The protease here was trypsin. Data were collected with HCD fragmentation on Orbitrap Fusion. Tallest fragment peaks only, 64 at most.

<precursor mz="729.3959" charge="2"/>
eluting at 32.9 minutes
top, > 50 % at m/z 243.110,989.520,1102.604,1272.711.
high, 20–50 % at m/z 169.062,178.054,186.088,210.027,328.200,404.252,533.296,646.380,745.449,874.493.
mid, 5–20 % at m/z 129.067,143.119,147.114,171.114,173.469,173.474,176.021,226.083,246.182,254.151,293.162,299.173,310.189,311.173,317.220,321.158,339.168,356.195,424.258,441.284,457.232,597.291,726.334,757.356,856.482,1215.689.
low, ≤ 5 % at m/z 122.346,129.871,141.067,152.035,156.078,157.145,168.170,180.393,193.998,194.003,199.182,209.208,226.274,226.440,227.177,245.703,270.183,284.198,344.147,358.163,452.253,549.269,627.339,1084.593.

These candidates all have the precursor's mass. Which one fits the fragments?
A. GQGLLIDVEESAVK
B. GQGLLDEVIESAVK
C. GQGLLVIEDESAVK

B.

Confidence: 99%
Fragment assignments: 143.12 = int GL-CO; 147.11 = y1; 169.06 = b2-NH3; 171.11 = int GL; 186.09 = b2; 199.18 = int LL-CO; 226.08 = b3-NH3; 227.18 = int LL; 243.11 = b3; 246.18 = y2; 284.20 = int GLL; 299.17 = int QGL; 317.22 = y3; 328.20 = a4; 339.17 = b4-NH3; 344.15 = int DEV; 356.20 = b4; 358.16 = int LDE; 404.25 = y4; 452.25 = b5-NH3; 457.23 = int LDEV; 533.30 = y5; 646.38 = y6; 745.45 = y7; 856.48 = y8-H2O; 874.49 = y8; 989.52 = y9; 1084.59 = y10-H2O; 1102.60 = y10; 1215.69 = y11; 1272.71 = y12